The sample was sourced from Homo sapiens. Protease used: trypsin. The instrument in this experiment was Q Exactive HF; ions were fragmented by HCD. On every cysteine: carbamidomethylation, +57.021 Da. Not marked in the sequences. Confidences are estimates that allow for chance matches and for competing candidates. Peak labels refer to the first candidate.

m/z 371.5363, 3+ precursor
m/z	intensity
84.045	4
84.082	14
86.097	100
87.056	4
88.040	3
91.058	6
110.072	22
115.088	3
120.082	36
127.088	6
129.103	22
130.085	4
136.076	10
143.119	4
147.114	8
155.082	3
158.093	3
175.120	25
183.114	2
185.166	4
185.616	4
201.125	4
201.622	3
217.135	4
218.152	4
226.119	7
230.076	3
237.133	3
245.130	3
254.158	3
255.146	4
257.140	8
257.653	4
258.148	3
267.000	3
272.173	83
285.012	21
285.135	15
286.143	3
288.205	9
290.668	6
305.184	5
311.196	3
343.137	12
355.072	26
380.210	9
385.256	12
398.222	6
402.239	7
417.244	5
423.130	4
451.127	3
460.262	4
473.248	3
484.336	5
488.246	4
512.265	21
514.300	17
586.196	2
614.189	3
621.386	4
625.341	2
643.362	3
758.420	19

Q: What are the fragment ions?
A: 175.120: y1 +R | 272.173: y2 +P | 488.246: y4 +TD | 285.135: b2 +HF | 398.222: b3 +L | 512.265: b4 +N | 625.341: b5 +I | 158.093: y1-NH3 | 255.146: y2-NH3 | 380.210: b3-H2O | 257.140: a2 | 86.097: imm(L/I) | 87.056: imm(N) | 88.040: imm(D) | 110.072: imm(H) | 120.082: imm(F)

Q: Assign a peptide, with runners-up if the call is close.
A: HFLNITDPR - high, 99%

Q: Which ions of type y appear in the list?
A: y1, y2 and y4.

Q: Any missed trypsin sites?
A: No missed cleavages.

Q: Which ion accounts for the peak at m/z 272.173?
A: The ion at m/z 272.173 is y2, corresponding to the last 2 residues (PR), charge 1+.

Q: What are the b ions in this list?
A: b2, b3, b4 and b5.